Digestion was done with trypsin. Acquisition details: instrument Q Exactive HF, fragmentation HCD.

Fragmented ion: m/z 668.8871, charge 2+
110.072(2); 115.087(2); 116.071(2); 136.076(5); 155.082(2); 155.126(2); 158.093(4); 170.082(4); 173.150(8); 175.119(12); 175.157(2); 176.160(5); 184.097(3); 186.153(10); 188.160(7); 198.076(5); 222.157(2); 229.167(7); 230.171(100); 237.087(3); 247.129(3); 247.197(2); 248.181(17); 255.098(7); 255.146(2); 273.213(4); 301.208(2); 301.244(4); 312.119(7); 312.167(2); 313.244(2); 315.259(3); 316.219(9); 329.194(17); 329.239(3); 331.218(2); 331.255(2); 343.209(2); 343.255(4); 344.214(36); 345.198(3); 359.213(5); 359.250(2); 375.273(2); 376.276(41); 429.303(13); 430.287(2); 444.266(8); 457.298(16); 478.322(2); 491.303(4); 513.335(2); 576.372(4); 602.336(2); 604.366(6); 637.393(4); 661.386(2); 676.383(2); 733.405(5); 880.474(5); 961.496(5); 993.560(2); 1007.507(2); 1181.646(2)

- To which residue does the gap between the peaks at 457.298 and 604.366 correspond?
  Spacing 147.068 -> phenylalanine (F), residue mass 147.068.

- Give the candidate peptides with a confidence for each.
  {"[+229.1629]-NLFGGQDK[+229.1629]": "99%"}

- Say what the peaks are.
    376.276 y1
  491.303 y2
  676.383 y4
  733.405 y5
  880.474 y6
  993.560 y7
  344.214 b1
  457.298 b2
  604.366 b3
  661.386 b4
  961.496 b7
  359.250 y1-NH3
  602.336 y3-NH3
  316.219 a1
  429.303 a2
  576.372 a3
  230.171 tag ion

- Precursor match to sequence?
  Calculation gives m/z 668.8849, hence an error of +3.3 ppm.